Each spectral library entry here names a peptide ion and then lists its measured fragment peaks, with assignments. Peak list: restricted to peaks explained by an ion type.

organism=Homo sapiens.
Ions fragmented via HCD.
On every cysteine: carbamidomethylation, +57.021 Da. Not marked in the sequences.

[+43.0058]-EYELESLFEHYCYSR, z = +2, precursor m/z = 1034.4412
173.056 : 13 b1+
175.119 : 14 y1+
243.134 : 10 internal EL
293.114 : 39 internal YE
336.118 : 38 b2+
465.160 : 100 b3+
578.252 : 20 b4+
585.242 : 15 y4+
681.300 : 12 y10++
748.308 : 53 y5+
885.371 : 48 y6+
948.420 : 37 y14++
1014.405 : 54 y7+
1025.932 : 16 parent-NH3++
1161.478 : 91 y8+
1274.562 : 39 y9+
1361.605 : 77 y10+
1490.638 : 59 y11+
1603.735 : 19 y12+
Match probability: 99%

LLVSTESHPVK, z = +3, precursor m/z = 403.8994
84.045 : 5 E-H2O immonium
84.081 : 7 K-NH3 immonium
86.097 : 100 L/I immonium
102.055 : 1 E immonium
110.072 : 14 H immonium
129.102 : 22 y1-H2O+
130.086 : 5 y1-NH3+
147.113 : 8 y1+
159.113 : 9 internal VS-CO
161.092 : 5 internal ST-CO
169.134 : 3 internal PV-CO
171.076 : 2 internal ST-H2O
185.165 : 14 internal LV-CO
187.108 : 6 internal VS
189.088 : 3 internal ST
197.128 : 1 internal PV
199.180 : 42 a2+
213.160 : 4 internal LV
227.175 : 12 b2+
343.234 : 15 y3+
390.204 : 5 y7-H2O++
399.210 : 6 y7++
433.723 : 2 y8-H2O++
442.725 : 8 y8++
480.291 : 3 y4+
492.260 : 4 y9++
567.326 : 5 y5+
678.350 : 1 y6-H2O+
696.365 : 10 y6+
797.415 : 11 y7+
884.447 : 22 y8+
Match probability: 99%